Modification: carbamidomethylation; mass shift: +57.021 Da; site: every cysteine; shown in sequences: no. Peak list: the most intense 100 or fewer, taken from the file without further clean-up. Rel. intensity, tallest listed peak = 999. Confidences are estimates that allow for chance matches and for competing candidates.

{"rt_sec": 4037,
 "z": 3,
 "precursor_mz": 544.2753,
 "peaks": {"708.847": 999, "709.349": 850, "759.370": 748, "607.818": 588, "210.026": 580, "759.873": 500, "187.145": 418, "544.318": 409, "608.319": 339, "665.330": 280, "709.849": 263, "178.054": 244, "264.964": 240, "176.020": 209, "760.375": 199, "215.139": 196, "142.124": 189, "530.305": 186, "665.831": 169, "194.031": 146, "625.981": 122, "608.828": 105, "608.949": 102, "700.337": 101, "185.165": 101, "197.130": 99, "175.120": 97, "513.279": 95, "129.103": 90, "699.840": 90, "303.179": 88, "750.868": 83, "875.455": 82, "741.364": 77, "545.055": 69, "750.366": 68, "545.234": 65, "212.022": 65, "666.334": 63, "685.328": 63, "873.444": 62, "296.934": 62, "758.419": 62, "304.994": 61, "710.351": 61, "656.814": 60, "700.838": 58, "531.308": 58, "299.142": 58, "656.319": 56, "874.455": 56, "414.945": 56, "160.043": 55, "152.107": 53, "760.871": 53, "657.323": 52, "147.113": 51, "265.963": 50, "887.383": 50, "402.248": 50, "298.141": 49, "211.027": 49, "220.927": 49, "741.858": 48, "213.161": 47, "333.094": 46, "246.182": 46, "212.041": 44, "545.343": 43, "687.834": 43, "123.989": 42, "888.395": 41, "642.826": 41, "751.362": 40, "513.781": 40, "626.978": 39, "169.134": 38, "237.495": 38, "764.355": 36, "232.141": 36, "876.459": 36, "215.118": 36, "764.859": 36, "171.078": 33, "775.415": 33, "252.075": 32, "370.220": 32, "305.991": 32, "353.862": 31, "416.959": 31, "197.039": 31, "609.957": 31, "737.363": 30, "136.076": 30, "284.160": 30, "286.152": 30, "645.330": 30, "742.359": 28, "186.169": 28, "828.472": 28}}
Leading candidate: ITSN(deam)GQRDLDQVAGR (prob. 0.99)
PTMs: deamidation on N4 | Chemical formula: C65H111N23O26 | Mass error: -1.8 ppm | Cleavages seen: 12 of 14 | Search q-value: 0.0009 | Residues whose order the peaks leave open: G5-R7
Ions assigned: 175.120 y1+, 187.145 a2+, 197.130 b2-H2O+, 215.118 y2-NH3+, 215.139 b2+, 232.141 y2+, 284.160 b3-H2O+, 286.152 y3-NH3+, 303.179 y3+, 402.248 y4+, 513.279 y5-NH3+, 530.305 y5+, 531.308 y5+ isotope, 607.818 y11++, 608.319 y11++ isotope, 645.330 y6+, 656.319 b12-NH3++, 656.814 y12-NH3++, 665.330 y12++, 665.831 y12++ isotope, 666.334 y12++ 2nd isotope, 699.840 y13-H2O++, 700.337 y13-H2O++ isotope, 700.838 y13-H2O++ 2nd isotope, 708.847 y13++, 709.349 y13++ isotope, 709.849 y13++ 2nd isotope, 710.351 y13++ 3rd isotope, 741.364 b7-NH3+, 750.366 y14-H2O++, 750.868 y14-H2O++ isotope, 758.419 y7+, 759.370 y14++, 759.873 y14++ isotope, 760.375 y14++ 2nd isotope, 760.871 y14++ 3rd isotope, 873.444 y8+, 874.455 y8+ isotope

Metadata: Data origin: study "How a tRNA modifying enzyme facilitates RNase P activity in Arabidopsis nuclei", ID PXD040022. The analysed material came from Nicotiana benthamiana. The study examines protein partners of Arabidopsis nuclear RNase P and RNase Z, focusing on the tRNA methyltransferase TRM1A. Tagged Arabidopsis TRM1A (CFP-HA) was transiently expressed in Nicotiana benthamiana leaves, alone or together with FLAG-tagged nuclear RNase Z (TRZ3), and co-purifying proteins were identified by immunoprecipitation and mass spectrometry in triplicate. Sample details: material: leaves; extract: immunoprecipitation. Protease for the digest: trypsin. Data acquired on Q Exactive.